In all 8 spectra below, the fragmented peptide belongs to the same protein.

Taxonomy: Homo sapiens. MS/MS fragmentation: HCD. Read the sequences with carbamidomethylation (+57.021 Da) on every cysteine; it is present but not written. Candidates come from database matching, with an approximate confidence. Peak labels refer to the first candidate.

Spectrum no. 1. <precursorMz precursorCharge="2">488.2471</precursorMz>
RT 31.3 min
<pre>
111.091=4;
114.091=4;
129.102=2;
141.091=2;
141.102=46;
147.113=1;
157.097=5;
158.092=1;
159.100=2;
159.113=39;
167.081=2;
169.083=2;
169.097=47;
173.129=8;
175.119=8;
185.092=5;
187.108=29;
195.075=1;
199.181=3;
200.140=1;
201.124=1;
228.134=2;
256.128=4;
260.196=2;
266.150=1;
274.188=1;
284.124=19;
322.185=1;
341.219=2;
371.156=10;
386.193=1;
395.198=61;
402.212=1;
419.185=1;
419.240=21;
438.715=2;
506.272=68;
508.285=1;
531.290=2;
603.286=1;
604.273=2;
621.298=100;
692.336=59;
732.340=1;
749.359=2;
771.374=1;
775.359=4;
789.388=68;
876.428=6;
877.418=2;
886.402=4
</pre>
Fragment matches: y1+ 175.12, y2+ 322.19, y3+ 419.24, y4+ 506.27, y5+ 621.30, y6+ 692.34, y7+ 789.39, y7++ 395.20, y8+ 876.43, y8++ 438.72, b2+ 187.11, y1-NH3+ 158.09, y3-NH3+ 402.21, y5-H2O+ 603.29, y5-NH3+ 604.27, y7-H2O+ 771.37, y7-H2O++ 386.19, b2-H2O+ 169.10, b3-H2O+ 266.15, a2+ 159.11, internal SP-CO 157.10, internal SP-H2O 167.08, internal SP 185.09, internal SPA 256.13, internal PAD 284.12, internal SPAD 371.16
Leading candidate: VSPADSPFR (0.99)

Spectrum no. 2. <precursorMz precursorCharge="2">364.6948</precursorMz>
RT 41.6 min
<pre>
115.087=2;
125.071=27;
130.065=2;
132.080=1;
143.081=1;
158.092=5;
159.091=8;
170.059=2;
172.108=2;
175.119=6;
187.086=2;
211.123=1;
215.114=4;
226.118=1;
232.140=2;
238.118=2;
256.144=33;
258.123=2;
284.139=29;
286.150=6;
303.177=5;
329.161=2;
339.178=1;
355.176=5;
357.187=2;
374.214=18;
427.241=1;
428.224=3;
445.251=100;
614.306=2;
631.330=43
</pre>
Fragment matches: y1+ 175.12, y2+ 232.14, y3+ 303.18, y4+ 374.21, y5+ 445.25, y6+ 631.33, b2+ 284.14, b3+ 355.18, y1-NH3+ 158.09, y2-NH3+ 215.11, y3-NH3+ 286.15, y4-NH3+ 357.19, y5-NH3+ 428.22, y6-NH3+ 614.31, a2+ 256.14, internal AA-CO 115.09, internal AA 143.08, internal WA 258.12, internal WAA 329.16, imm W 159.09
Leading candidate: PWAAAGR (0.99)

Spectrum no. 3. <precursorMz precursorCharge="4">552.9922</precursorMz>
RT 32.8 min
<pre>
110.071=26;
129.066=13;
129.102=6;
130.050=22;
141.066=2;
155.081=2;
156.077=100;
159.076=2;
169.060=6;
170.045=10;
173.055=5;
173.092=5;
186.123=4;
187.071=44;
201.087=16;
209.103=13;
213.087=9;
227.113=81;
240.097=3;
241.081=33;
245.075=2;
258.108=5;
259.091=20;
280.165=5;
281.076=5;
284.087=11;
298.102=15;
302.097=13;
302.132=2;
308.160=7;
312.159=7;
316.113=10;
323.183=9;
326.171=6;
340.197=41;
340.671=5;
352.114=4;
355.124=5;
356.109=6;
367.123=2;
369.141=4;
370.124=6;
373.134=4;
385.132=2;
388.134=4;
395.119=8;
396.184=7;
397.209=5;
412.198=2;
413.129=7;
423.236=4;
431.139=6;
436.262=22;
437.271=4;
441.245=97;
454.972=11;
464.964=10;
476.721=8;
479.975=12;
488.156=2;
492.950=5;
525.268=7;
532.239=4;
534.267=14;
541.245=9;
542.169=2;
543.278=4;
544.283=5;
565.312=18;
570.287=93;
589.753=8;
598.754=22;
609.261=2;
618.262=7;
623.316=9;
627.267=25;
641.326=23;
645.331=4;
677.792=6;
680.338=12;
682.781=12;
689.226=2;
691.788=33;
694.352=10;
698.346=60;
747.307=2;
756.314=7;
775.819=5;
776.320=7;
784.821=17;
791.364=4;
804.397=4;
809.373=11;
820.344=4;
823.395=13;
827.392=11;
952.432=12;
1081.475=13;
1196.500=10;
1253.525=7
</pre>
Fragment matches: y1+ 156.08, y2+ 227.11, y3+ 340.20, y4+ 441.25, y5+ 570.29, y6+ 641.33, y7+ 698.35, y8+ 827.39, b2+ 186.12, b3+ 323.18, b4+ 436.26, b5+ 565.31, b6+ 694.35, b7+ 823.40, b7++ 412.20, b8+ 952.43, b8++ 476.72, b9+ 1081.48, b9++ 541.25, b10+ 1196.50, b10++ 598.75, b11+ 1253.53, b11++ 627.27, b12++ 691.79, b13++ 756.31, b14++ 784.82, b15++ 820.34, y2-H2O+ 209.10, y4-H2O+ 423.24, y6-H2O+ 623.32, y6-H2O++ 312.16, y7-H2O+ 680.34, y7-H2O++ 340.67, y8-H2O+ 809.37, b9-H2O++ 532.24, b10-H2O++ 589.75, b11-H2O++ 618.26, b12-H2O++ 682.78, b13-H2O++ 747.31, b14-H2O++ 775.82, internal GA 129.07, internal GE-CO 159.08, internal GE-H2O 169.06, internal DG 173.06, internal AE-CO 173.09, internal GE 187.07, internal AE 201.09, internal EGA-H2O 240.10, internal EE-H2O 241.08, internal ED 245.08, internal EGA 258.11, internal EE 259.09, internal EDG-H2O 284.09, internal GEE-H2O 298.10, internal EDG 302.10, internal AET 302.13, internal GEE 316.11, internal EEE-H2O 370.12, internal GEEG 373.13, internal EEE 388.13, internal EEDG 431.14, imm H 110.07, b14-H2O++ M+1 776.32
Leading candidate: KGHLEEEEEDGEEGAETLAH (0.99)

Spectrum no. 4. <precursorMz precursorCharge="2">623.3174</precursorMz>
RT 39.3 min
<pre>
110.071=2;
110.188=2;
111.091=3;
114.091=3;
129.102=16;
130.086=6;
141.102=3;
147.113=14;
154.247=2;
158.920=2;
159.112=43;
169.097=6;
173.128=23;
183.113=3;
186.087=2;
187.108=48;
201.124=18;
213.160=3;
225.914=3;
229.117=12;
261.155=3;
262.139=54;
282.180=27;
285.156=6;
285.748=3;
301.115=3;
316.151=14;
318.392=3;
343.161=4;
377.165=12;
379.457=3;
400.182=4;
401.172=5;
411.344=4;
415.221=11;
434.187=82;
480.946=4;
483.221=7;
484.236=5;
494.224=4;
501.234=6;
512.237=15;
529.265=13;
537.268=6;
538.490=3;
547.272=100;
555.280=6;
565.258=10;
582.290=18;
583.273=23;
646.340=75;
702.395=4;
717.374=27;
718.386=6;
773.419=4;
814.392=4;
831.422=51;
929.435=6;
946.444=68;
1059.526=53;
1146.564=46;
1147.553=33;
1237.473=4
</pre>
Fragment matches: y1+ 147.11, y2+ 262.14, y3+ 377.17, y4+ 434.19, y5+ 547.27, y6+ 646.34, y7+ 717.37, y8+ 831.42, y9+ 946.44, y10+ 1059.53, y11+ 1146.56, b2+ 187.11, b4+ 415.22, b5+ 529.27, y1-H2O+ 129.10, y1-NH3+ 130.09, y8-NH3+ 814.39, y9-NH3+ 929.44, b2-H2O+ 169.10, b3-H2O+ 282.18, b5-NH3+ 512.24, b6-H2O+ 582.29, b6-NH3+ 583.27, a2+ 159.11, internal SL-CO 173.13, internal SL-H2O 183.11, internal NA 186.09, internal SL 201.12, internal VL 213.16, internal LD 229.12, internal NAV 285.16, internal DNA 301.12, internal SLD 316.15, internal LDN 343.16, internal DNAV 400.18
Leading candidate: VSLDNAVLGDDK (0.99)

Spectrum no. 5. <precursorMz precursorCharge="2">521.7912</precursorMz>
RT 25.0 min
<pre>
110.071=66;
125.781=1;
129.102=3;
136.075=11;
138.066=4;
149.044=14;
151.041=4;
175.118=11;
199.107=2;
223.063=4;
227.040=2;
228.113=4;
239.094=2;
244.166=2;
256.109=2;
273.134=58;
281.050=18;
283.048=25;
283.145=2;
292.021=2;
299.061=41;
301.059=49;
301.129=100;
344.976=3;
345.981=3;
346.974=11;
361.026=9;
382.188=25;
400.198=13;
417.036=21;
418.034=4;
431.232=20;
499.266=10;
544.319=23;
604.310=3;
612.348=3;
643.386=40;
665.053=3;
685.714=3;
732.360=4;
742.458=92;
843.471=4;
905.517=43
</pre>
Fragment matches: y1+ 175.12, y4+ 431.23, y5+ 544.32, y6+ 643.39, y7+ 742.46, y8+ 905.52, b2+ 301.13, b3+ 400.20, b4+ 499.27, b5+ 612.35, b3-H2O+ 382.19, a2+ 273.13, imm H 110.07, imm Y 136.08
Leading candidate: HYVVIGAQR (0.99)

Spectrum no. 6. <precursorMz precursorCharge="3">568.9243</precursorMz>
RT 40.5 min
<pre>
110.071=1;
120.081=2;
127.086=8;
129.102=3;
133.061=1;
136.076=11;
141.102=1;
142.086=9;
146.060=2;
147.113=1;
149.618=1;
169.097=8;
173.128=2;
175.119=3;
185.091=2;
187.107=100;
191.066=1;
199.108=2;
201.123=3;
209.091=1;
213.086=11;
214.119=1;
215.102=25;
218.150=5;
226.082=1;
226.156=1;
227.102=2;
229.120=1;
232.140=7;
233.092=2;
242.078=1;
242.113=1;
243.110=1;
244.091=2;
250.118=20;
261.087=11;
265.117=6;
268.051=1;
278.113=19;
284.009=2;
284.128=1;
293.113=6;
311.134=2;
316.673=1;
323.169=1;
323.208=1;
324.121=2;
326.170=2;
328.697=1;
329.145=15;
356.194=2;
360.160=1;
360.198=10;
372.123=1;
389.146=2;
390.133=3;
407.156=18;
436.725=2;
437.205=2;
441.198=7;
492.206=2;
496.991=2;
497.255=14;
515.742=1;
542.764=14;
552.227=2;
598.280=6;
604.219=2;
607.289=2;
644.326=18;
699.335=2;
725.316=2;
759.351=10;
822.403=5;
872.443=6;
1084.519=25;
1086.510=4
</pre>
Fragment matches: y1+ 175.12, y2+ 232.14, y3+ 360.20, y4+ 497.26, y5+ 644.33, y6+ 759.35, y7+ 872.44, y7++ 436.73, y9+ 1084.52, y9++ 542.76, y10++ 607.29, b2+ 215.10, b3+ 329.15, b4+ 492.21, y10-H2O++ 598.28, b3-H2O+ 311.13, b5-NH3+ 604.22, a2+ 187.11, internal PD-CO 185.09, internal EP-CO 199.11, internal DL-CO 201.12, internal EP-H2O 209.09, internal PD 213.09, internal VN 214.12, internal EP 227.10, internal DL 229.12, internal NY-CO 250.12, internal YE-CO 265.12, internal NY 278.11, internal YE 293.11, internal PDL 326.17, internal NYE-H2O 389.15, internal NYE 407.16, internal PDLD 441.20, imm H 110.07, imm F 120.08, imm Y 136.08
Leading candidate: DVNYEPDLDFHQGR (0.99)

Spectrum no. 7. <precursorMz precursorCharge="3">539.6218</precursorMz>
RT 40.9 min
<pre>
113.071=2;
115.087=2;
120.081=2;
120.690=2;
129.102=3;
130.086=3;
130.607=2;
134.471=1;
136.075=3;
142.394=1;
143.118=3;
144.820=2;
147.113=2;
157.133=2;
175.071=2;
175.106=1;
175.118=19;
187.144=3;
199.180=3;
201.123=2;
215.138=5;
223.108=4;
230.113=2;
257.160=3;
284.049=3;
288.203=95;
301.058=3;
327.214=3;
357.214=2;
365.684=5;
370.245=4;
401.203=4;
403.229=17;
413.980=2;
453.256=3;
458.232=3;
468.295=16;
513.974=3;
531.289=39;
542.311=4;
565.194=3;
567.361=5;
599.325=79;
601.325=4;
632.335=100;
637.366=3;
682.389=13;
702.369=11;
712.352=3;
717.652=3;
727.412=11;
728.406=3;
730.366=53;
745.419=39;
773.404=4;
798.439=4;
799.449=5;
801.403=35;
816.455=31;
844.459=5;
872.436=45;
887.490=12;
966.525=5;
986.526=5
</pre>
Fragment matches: y1+ 175.12, y2+ 288.20, y3+ 403.23, y4+ 531.29, y5+ 632.34, y6+ 745.42, y7+ 816.46, y8+ 887.49, b3+ 327.21, b7+ 599.33, b8+ 730.37, b8++ 365.68, b9+ 801.40, b9++ 401.20, b10+ 872.44, y6-H2O+ 727.41, y7-H2O+ 798.44, b2-NH3++ 120.08, b5-H2O+ 453.26, b8-H2O+ 712.35, a8+ 702.37, a9+ 773.40, internal LT-CO 187.14, internal LT 215.14, internal TQ 230.11, internal AALT 357.21
Leading candidate: RVAGSAGMAALTQDIR (0.99)

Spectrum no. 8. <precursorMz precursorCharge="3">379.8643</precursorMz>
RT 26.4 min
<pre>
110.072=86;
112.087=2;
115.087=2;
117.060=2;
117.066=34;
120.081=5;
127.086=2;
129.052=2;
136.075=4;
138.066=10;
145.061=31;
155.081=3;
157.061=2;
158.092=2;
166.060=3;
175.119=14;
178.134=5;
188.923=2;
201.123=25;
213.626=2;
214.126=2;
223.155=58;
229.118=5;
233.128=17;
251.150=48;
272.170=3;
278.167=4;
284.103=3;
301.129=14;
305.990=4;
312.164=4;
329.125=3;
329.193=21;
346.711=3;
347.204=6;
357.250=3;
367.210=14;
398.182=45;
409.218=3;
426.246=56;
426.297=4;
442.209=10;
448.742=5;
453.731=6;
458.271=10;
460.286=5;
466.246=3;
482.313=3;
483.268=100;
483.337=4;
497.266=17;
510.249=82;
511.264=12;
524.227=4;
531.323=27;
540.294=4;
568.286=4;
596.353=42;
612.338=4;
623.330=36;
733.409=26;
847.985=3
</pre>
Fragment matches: y1+ 175.12, y2+ 272.17, y3+ 329.19, y4+ 426.25, y4++ 213.63, y5+ 483.27, y6+ 596.35, y7+ 733.41, y7++ 367.21, y8++ 448.74, y9++ 497.27, b2+ 145.06, y1-NH3+ 158.09, y3-NH3+ 312.16, y4-NH3+ 409.22, b5-H2O+ 524.23, a2+ 117.07, internal GP-CO 127.09, internal GP 155.08, internal HL-CO 223.16, internal HL 251.15, internal YH 301.13, internal PYH 398.18, internal PYHL 511.26, internal PYHLG 568.29, imm H 110.07, imm R-NH3 112.09, imm Y 136.08
Leading candidate: GSPYHLGPGPR (0.99)

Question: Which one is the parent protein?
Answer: Transferrin receptor protein 2 (TFR2, Q9UP52).

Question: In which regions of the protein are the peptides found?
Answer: KGHLEEEEEDGEEGAETLAH (31-50), PWAAAGR (73-79), DVNYEPDLDFHQGR (121-134), RVAGSAGMAALTQDIR (165-180), GSPYHLGPGPR (386-396), HYVVIGAQR (425-433), VSLDNAVLGDDK (505-516), VSPADSPFR (722-730).

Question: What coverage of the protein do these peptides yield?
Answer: 12% (98 of 801 residues).